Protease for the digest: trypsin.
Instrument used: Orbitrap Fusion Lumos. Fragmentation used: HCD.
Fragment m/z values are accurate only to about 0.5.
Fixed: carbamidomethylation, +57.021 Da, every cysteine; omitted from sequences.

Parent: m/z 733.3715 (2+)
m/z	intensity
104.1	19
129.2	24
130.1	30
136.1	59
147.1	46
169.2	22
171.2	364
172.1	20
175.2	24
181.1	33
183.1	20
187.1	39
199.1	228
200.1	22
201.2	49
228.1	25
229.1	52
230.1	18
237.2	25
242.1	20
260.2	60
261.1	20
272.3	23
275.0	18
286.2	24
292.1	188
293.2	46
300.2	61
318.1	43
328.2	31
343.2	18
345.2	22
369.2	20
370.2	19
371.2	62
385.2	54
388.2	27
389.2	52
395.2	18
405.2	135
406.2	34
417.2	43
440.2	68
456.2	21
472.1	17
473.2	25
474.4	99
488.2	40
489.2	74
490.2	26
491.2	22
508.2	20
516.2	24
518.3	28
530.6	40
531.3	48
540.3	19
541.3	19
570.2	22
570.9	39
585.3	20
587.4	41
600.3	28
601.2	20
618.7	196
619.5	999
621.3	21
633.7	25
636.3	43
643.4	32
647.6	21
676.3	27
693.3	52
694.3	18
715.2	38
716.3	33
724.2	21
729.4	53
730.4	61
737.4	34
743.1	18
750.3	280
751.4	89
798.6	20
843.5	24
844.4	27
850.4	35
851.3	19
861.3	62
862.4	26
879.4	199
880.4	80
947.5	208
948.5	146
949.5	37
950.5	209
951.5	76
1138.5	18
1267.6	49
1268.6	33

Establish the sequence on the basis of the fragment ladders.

Since the precursor at m/z 733.3715 has charge 2+, its neutral mass is 1464.728 Da.

We read the y series from the C-terminus, starting from water plus a proton (19.018):
y1 147.1: +128.1 = K/Q
y2 260.2: +113.1 = L/I
y3 388.2: +128.0 = K/Q
y4 489.2: +101.0 = T
y5 636.3: +147.1 = F
y6 693.3: +57.0 = G
y7 750.3: +57.0 = G
y8 879.4: +129.1 = E
y9 950.5: +71.1 = A
y ion 1267.6: +317.1 = perhaps M + W (order unknown)
Taking the last y ion from MH+ leaves 198.1 = perhaps P + T, or V + V (order unknown)

b ladder as read from the N-terminus, with a proton (1.007) as the base:
b2 199.1: +198.1 = perhaps P + T, or V + V (order unknown)
b3 328.2: +129.1 = E
b4 385.2: +57.0 = G
b5 516.2: +131.0 = M
b7 716.3: +200.1 = perhaps A + E, or L/I + S, or T + V (order unknown)

So far the sequence reads <198.1>EGMAEGGFT(K/Q)L(K/Q), with masses in place of the unread parts. Read L as L or I.

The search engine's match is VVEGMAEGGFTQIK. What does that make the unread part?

Gap 198.1 -> VV (198.137)
Its calculated mass is 1464.728 Da, and the precursor gives 1464.728.

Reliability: 0.99
Marked peaks:
| m/z | ion |
|---|---|
| 147.1 | y1 |
| 260.2 | y2 |
| 388.2 | y3 |
| 489.2 | y4 |
| 636.3 | y5 |
| 693.3 | y6 |
| 750.3 | y7 |
| 879.4 | y8 |
| 440.2 | y8²⁺ |
| 950.5 | y9 |
| 1267.6 | y12 |
| 199.1 | b2 |
| 328.2 | b3 |
| 385.2 | b4 |
| 516.2 | b5 |
| 716.3 | b7 |
| 130.1 | y1-NH3 |
| 371.2 | y3-NH3 |
| 676.3 | y6-NH3 |
| 861.3 | y8-H2O |
| 181.1 | b2-H2O |
| 171.2 | a2 |
| 300.2 | a3 |
| 488.2 | a5 |
| 104.1 | imm. M |
| 490.2 | y4 iso1 |
| 694.3 | y6 iso1 |
| 751.4 | y7 iso1 |
| 880.4 | y8 iso1 |
| 951.5 | y9 iso1 |
| 1268.6 | y12 iso1 |